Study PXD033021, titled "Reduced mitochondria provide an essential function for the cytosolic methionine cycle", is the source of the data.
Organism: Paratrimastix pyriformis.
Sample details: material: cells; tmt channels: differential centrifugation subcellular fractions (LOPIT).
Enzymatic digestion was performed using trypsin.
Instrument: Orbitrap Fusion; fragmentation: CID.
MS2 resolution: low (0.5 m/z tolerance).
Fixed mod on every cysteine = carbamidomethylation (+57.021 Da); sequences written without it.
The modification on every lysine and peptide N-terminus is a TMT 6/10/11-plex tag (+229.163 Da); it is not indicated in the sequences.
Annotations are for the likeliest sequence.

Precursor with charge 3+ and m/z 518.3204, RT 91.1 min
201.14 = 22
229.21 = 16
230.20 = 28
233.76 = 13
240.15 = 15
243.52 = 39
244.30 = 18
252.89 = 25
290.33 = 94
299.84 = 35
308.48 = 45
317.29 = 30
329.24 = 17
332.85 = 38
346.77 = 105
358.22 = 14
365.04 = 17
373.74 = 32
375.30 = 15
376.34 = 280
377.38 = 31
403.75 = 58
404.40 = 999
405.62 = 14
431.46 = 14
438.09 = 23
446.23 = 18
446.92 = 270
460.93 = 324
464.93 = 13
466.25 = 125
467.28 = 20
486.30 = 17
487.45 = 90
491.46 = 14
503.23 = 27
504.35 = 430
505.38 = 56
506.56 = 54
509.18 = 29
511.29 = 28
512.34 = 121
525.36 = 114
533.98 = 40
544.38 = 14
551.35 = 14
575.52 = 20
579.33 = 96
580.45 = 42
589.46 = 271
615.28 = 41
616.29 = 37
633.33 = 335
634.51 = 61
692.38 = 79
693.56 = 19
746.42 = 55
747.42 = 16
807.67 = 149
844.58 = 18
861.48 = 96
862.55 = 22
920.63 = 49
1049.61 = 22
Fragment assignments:
m/z 376.34: y1 +K
m/z 504.35: y2 +Q
m/z 633.33: y3 +E
m/z 317.29: y3 2+
m/z 746.42: y4 +I
m/z 373.74: y4 2+
m/z 861.48: y5 +D
m/z 466.25: b2 +VH
m/z 579.33: b3 +L
m/z 290.33: b3 2+
m/z 692.38: b4 +L
m/z 346.77: b4 2+
m/z 404.40: b5 2+ +D
m/z 920.63: b6 +I
m/z 460.93: b6 2+
m/z 1049.61: b7 +E
m/z 525.36: b7 2+
m/z 589.46: b8 2+ +Q
m/z 615.28: y3-H2O
m/z 512.34: p-H2O 3+
m/z 377.38: y1 13C
m/z 467.28: b2 13C
m/z 505.38: y2 13C
m/z 634.51: y3 13C
m/z 693.56: b4 13C
m/z 747.42: y4 13C
m/z 862.55: y5 13C
Peptide: VHLLDIEQK 0.99
PTMs: only the fixed ones | Molecular formula: C65[13C]8H123N15[15N]2O19 | Precursor error: +0.2 ppm | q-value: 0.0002 | Precursor neutral mass: 1551.939 Da